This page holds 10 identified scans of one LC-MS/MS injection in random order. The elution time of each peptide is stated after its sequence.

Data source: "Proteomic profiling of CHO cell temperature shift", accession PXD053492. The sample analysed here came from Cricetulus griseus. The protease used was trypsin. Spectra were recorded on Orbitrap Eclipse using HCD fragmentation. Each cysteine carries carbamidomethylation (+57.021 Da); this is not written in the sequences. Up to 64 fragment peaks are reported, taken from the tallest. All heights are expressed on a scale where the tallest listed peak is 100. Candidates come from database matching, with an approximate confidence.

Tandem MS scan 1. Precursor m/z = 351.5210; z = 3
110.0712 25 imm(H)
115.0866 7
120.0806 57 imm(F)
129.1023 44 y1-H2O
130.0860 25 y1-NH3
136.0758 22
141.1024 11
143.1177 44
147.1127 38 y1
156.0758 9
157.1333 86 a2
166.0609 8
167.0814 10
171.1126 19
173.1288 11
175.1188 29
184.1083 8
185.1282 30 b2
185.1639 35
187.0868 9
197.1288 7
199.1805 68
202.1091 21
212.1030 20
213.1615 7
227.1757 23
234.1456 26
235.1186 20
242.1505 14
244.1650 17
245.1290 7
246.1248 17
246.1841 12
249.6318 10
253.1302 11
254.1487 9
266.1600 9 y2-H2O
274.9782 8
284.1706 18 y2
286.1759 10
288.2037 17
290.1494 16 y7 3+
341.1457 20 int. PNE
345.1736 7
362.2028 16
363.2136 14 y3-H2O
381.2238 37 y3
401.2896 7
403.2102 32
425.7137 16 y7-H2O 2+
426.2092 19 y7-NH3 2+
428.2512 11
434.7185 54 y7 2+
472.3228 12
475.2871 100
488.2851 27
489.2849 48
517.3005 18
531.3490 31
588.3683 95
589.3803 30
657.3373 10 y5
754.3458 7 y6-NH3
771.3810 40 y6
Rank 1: LAPNEFPHK - confident, 99%
Recorded at 37.0 min

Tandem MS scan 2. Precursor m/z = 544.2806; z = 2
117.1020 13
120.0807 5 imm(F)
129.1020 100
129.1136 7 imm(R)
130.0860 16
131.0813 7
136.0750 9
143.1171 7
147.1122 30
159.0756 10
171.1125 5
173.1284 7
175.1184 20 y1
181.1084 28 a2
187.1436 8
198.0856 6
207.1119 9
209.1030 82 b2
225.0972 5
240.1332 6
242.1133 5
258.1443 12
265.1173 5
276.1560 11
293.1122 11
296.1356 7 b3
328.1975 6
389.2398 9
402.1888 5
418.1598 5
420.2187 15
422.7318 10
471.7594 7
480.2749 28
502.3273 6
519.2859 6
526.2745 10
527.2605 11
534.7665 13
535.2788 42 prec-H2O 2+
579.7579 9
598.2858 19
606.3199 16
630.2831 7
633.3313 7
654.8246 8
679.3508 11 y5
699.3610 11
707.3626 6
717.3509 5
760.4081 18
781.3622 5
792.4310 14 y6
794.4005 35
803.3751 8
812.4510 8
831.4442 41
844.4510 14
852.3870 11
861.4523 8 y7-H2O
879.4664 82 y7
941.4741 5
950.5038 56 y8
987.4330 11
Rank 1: HASLQTFQR - probable, 90%
Recorded at 31.2 min

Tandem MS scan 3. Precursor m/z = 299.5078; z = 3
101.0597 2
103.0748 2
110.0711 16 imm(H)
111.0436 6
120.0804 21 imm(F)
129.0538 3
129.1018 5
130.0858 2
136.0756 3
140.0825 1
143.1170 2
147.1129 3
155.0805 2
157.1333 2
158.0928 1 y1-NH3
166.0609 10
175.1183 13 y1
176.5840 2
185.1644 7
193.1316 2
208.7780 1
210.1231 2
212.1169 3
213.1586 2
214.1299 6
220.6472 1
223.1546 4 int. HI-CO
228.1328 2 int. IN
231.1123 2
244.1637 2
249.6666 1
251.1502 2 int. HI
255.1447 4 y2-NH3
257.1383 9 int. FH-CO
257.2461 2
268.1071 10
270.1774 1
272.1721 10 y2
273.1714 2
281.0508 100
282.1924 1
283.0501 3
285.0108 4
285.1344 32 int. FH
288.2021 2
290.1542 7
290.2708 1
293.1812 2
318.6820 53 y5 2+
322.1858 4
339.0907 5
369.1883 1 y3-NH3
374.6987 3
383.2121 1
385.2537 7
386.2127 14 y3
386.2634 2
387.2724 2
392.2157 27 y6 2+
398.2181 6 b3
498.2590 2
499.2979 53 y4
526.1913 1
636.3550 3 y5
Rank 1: IFHINPR - confident, 99%
Recorded at 39.7 min

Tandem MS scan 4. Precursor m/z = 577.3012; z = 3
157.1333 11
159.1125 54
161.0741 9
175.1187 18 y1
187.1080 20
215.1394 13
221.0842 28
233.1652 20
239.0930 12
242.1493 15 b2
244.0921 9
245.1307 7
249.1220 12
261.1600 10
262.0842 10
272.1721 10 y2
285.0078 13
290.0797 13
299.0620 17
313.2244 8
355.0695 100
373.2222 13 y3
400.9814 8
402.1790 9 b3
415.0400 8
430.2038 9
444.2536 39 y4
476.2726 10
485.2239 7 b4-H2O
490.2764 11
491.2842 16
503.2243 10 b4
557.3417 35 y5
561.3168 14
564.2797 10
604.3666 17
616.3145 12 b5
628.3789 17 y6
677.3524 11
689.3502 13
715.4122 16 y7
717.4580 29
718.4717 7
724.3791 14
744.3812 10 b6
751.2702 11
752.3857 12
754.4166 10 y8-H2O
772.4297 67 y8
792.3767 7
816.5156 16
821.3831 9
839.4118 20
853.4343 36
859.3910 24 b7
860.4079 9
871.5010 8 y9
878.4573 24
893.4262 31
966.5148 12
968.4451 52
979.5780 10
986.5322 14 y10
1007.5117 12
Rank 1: IQCTLQDVGSALATPR - confident, 99%
Another precursor seems to contribute: CEFQDAYVLLSEKK (3+, m/z 577.28): 290.08 (b2); 491.28 (y4); 604.37 (y5); 751.27 (b6); 816.52 (y7); 979.58 (y8)
Recorded at 82.5 min

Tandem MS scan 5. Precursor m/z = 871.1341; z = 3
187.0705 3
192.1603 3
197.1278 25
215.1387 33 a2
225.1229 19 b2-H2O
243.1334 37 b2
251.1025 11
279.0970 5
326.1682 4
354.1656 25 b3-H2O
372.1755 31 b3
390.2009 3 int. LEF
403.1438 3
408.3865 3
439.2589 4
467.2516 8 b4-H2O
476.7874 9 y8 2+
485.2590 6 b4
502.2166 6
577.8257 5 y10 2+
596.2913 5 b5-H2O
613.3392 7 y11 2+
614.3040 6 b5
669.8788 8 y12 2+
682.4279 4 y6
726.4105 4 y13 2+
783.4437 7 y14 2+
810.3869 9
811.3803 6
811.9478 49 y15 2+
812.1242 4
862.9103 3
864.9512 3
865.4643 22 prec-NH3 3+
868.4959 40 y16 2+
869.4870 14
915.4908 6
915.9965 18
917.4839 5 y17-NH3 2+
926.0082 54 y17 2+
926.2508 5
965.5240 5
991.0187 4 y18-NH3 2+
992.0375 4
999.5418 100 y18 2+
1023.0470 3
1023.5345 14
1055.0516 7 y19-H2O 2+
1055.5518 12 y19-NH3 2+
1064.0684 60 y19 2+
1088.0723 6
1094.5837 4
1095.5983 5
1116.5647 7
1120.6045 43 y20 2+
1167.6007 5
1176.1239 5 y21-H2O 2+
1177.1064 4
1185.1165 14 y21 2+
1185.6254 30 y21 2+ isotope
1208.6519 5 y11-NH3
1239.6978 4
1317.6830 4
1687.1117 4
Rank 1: ELELEFDLGNLLASDRNPPTVLR - probable, 90%
Recorded at 128.4 min

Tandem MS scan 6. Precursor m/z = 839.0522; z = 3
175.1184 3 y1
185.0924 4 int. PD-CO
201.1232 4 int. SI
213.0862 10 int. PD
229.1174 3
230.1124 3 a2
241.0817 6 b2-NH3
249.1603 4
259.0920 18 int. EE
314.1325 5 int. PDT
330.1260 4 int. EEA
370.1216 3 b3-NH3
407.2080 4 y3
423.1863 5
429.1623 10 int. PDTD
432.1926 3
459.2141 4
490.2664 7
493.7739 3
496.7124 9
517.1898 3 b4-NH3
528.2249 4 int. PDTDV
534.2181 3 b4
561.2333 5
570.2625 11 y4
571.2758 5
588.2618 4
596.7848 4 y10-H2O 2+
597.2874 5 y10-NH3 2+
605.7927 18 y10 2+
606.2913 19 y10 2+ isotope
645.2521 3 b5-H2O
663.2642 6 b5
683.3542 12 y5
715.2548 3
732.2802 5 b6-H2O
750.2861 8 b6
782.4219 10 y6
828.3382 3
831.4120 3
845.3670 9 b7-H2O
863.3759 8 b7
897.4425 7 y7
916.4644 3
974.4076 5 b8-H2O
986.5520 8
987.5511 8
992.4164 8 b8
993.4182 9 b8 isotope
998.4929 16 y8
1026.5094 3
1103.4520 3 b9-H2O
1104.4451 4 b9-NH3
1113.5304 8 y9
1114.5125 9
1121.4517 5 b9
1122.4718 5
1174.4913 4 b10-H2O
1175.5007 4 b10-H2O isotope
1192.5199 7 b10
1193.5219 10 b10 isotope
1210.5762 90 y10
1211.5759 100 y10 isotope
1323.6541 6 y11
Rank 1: QEEFESIEEALPDTDVLYMTR - confident, 99%
Recorded at 124.5 min

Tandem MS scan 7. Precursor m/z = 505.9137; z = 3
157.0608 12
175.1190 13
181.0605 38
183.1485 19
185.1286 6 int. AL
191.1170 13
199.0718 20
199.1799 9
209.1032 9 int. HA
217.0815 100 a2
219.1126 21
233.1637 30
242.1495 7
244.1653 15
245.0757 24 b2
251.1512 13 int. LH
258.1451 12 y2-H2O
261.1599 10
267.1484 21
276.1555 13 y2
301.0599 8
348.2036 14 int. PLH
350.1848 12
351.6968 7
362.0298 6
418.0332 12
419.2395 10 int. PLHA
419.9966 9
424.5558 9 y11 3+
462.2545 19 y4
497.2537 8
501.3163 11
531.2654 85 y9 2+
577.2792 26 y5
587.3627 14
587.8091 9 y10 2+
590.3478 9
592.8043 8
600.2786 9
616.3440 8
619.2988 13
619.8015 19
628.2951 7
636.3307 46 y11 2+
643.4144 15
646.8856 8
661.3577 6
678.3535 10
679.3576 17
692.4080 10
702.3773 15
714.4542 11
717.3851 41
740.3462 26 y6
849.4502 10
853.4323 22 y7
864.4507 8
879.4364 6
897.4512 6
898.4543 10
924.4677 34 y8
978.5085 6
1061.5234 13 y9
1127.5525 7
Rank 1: DEPLHALYDSVEK - confident, 99%
Recorded at 79.7 min

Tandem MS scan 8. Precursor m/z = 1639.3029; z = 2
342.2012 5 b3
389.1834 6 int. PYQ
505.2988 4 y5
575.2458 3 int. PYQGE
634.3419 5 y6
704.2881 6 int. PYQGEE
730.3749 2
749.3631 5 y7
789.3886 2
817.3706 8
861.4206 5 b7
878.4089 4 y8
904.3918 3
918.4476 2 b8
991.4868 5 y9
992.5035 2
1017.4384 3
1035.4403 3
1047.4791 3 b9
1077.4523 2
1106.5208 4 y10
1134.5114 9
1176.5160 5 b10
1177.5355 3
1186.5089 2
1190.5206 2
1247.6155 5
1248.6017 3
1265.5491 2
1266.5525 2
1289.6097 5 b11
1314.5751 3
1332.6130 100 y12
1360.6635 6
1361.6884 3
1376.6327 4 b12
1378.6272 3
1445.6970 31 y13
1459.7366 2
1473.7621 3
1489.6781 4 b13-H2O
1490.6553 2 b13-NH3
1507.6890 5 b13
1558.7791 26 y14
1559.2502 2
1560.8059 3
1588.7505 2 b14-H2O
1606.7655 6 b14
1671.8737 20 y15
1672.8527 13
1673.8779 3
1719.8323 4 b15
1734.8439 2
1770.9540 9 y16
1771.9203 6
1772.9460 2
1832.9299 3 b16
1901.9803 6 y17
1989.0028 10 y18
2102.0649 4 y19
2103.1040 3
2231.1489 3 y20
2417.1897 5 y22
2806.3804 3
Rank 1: VLEMPYQGEELSMVILLPEDIEDESTGLK - confident, 99%
Recorded at 138.7 min

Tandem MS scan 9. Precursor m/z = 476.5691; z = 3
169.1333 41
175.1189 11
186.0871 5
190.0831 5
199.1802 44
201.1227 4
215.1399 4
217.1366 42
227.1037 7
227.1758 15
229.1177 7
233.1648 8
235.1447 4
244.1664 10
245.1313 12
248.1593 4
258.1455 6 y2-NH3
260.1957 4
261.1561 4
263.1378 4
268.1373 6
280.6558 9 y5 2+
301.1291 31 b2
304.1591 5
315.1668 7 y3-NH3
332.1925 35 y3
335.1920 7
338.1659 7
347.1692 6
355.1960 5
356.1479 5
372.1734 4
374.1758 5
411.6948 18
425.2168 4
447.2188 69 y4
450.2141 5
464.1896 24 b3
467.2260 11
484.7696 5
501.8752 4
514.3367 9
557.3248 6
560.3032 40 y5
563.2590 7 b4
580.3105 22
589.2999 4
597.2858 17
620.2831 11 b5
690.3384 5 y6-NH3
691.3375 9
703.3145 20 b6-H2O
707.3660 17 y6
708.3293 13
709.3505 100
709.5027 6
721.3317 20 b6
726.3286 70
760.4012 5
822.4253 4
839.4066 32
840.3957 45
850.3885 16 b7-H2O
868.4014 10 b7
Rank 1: YHYVGTFLDGQK - confident, 99%
Another precursor seems to contribute: LMELYER (2+, m/z 477.24): 175.12 (y1); 245.13 (b2); 304.16 (y2); 374.18 (b3); 467.23 (y3); 580.31 (y4); 709.35 (y5); 840.40 (y6)
Recorded at 60.3 min

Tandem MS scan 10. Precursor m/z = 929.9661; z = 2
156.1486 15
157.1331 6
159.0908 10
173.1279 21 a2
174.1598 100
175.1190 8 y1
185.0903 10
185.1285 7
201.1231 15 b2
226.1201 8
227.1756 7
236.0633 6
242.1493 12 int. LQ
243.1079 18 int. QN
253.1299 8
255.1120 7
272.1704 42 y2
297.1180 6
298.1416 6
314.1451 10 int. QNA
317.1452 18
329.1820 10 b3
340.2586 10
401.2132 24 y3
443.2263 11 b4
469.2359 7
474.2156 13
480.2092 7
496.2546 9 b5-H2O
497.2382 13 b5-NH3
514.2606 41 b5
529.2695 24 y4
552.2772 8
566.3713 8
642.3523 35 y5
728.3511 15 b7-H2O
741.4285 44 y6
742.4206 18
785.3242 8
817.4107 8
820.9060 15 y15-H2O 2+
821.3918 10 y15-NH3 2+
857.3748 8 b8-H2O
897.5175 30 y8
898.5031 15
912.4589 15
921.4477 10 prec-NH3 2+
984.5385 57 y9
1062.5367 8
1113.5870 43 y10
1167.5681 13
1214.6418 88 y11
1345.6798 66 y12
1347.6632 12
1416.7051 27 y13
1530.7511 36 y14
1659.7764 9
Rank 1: SLQNAMTESGVVLQEPR - confident, 99%
Recorded at 81.4 min